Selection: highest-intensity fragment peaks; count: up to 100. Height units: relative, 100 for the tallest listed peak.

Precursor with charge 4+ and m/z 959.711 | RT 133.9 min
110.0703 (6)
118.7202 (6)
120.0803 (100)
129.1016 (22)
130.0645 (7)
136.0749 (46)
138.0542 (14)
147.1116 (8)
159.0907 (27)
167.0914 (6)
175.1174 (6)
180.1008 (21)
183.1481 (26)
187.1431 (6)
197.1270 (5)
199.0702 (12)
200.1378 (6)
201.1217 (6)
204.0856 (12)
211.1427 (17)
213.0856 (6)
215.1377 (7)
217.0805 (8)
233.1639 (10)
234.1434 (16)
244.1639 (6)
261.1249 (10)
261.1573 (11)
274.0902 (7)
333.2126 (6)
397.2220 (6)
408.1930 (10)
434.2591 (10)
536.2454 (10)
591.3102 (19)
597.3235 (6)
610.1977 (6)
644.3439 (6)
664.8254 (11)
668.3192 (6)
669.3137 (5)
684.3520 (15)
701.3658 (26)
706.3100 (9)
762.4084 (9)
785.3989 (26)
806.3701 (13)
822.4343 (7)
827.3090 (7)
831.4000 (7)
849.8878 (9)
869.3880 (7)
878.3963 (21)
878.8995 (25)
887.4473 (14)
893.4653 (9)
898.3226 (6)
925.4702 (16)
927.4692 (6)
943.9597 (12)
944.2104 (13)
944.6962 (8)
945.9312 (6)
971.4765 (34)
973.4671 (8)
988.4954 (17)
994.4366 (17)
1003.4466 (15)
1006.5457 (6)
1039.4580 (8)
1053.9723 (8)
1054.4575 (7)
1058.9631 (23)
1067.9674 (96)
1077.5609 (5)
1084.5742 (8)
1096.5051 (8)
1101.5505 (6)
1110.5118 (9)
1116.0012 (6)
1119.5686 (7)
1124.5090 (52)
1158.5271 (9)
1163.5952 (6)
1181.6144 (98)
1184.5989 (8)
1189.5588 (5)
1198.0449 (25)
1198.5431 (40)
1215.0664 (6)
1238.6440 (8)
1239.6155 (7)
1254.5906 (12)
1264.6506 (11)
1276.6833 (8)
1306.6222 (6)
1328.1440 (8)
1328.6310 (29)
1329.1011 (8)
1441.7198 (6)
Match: TRYDILYH(cam)TDFESGYSEIFLM(ox)PLWTSYTVSK (85%)
Explained intensity: 72%; Backbone bonds with an ion: 23 of 30; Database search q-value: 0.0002; Protein's organism: Homo sapiens; Residues whose order the peaks leave open: T1-D4, T9-D10, F11-E12, Y15-S16
Fragment annotation: imm. H 110.0703, imm. F 120.0803, y1-H2O 129.1016, imm. Y 136.0749, y1 147.1116, imm. W 159.0907, PL-CO internal 183.1481, TD-H2O internal 199.0702, TV internal 201.1217, PL internal 211.1427, TD internal 217.0805, IF-CO internal 233.1639, y2 234.1434, LM(ox) internal 261.1249, IF internal 261.1573, y3 333.2126, PLW internal 397.2220, FLM(ox) internal 408.1930, y4 434.2591, b4 536.2454, y10 2+ 591.3102, y5 597.3235, y11 2+ 664.8254, b10 2+ 668.3192, y6 684.3520, b6 762.4084, y7 785.3989, b12 2+ 806.3701, b13 2+ 849.8878, b14-H2O 2+ 869.3880, b14 2+ 878.3963, b14 2+ isotope 878.8995, b7 925.4702, y8 971.4765, b16-H2O 2+ 994.4366, b16 2+ 1003.4466, b17-H2O 2+ 1058.9631, b17 2+ 1067.9674, y9 1084.5742, b8-H2O 1101.5505, b18-NH3 2+ 1116.0012, b8 1119.5686, b18 2+ 1124.5090, y10-H2O 1163.5952, y10 1181.6144, b19 2+ 1198.0449, b19 2+ isotope 1198.5431, b20 2+ 1254.5906, y11-CH4SO 1264.6506, y11 1328.6310, y12 1441.7198

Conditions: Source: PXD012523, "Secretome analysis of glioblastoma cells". Species of origin: Homo sapiens. Enzymatic digestion was performed using trypsin. These are HCD spectra acquired on Q Exactive.